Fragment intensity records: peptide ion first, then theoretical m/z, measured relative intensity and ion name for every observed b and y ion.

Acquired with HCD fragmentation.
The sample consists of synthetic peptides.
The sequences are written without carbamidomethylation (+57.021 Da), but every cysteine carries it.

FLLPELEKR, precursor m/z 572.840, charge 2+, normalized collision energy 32
	175.119 : 5 y1
	261.160 : 62 b2
	303.214 : 8 y2
	337.695 : 1 y5++
	374.244 : 3 b3
	386.222 : 44 y6++
	432.257 : 1 y3
	442.764 : 21 y7++
	499.306 : 1 y8++
	545.341 : 7 y4
	600.339 : 1 b5
	674.383 : 6 y5
	771.436 : 100 y6
	842.466 : 1 b7
	884.520 : 20 y7
	997.604 : 2 y8

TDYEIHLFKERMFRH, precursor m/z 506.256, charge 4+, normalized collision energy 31
	156.077 : 30 y1
	217.082 : 26 b2
	373.698 : 3 y5++
	380.145 : 1 b3
	421.897 : 6 y9+++
	467.584 : 25 y10+++
	478.245 : 1 b11+++
	502.266 : 9 y7++
	505.278 : 26 y11+++
	509.188 : 2 b4
	548.293 : 19 y12+++
	575.801 : 21 y8++
	590.287 : 2 y4
	602.647 : 100 y13+++
	632.343 : 51 y9++
	640.989 : 66 y14+++
	700.872 : 46 y10++
	757.414 : 25 y11++
	821.935 : 15 y12++

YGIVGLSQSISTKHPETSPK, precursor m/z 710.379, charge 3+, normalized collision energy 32
	147.113 : 21 y1
	221.092 : 30 b2
	244.166 : 17 y2
	334.176 : 49 b3
	432.245 : 9 y4
	656.349 : 13 y12++
	658.341 : 39 y6
	720.378 : 11 y13++
	763.894 : 38 y14++
	795.400 : 19 y7
	820.436 : 14 y15++
	848.947 : 100 y16++
	849.446 : 100 b16++
	898.481 : 78 y17++
	955.023 : 8 y18++
	1111.574 : 16 y10

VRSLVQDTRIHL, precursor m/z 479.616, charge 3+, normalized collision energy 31
	132.102 : 20 y1
	228.650 : 1 b4++
	256.177 : 4 b2
	269.161 : 15 y2
	278.184 : 1 b5++
	320.200 : 89 y5++
	342.214 : 2 b6++
	343.209 : 6 b3
	377.714 : 3 y6++
	382.245 : 3 y3
	399.727 : 2 b7++
	441.743 : 5 y7++
	456.293 : 63 b4
	491.277 : 3 y8++
	528.301 : 100 b9++
	538.346 : 7 y4
	555.361 : 46 b5
	584.844 : 55 b10++
	591.336 : 3 y10++
	639.394 : 52 y5
	653.373 : 82 b11++
	669.386 : 1 y11++
	683.420 : 5 b6
	754.421 : 31 y6
	798.447 : 83 b7
	882.479 : 20 y7
	899.495 : 1 b8
	981.548 : 3 y8
	1168.680 : 1 b10

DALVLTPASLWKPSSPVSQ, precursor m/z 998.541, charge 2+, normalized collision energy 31
	187.071 : 19 b2
	234.108 : 18 y2
	300.155 : 100 b3
	399.224 : 61 b4
	430.230 : 21 y4
	512.308 : 16 b5
	613.356 : 14 b6
	701.346 : 37 y7
	829.441 : 21 y8
	1015.521 : 22 y9
	1383.727 : 74 y13
	1484.774 : 13 y14

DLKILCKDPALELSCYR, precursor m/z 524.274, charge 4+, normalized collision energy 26
	175.119 : 6 y1
	229.118 : 6 b2
	249.610 : 3 y3++
	293.126 : 18 y4++
	338.182 : 12 y2
	349.668 : 20 y5++
	357.213 : 2 b3
	414.189 : 2 y6++
	466.255 : 6 b12+++
	470.297 : 5 b4
	493.771 : 8 b8++
	498.213 : 29 y3
	532.960 : 4 b14+++
	542.297 : 4 b9++
	577.816 : 66 b10++
	583.381 : 10 b5
	585.245 : 100 y4
	634.358 : 48 b11++
	698.329 : 44 y5
	698.879 : 69 b12++
	743.412 : 7 b6
	755.421 : 10 b13++
	827.372 : 12 y6
	986.534 : 3 b8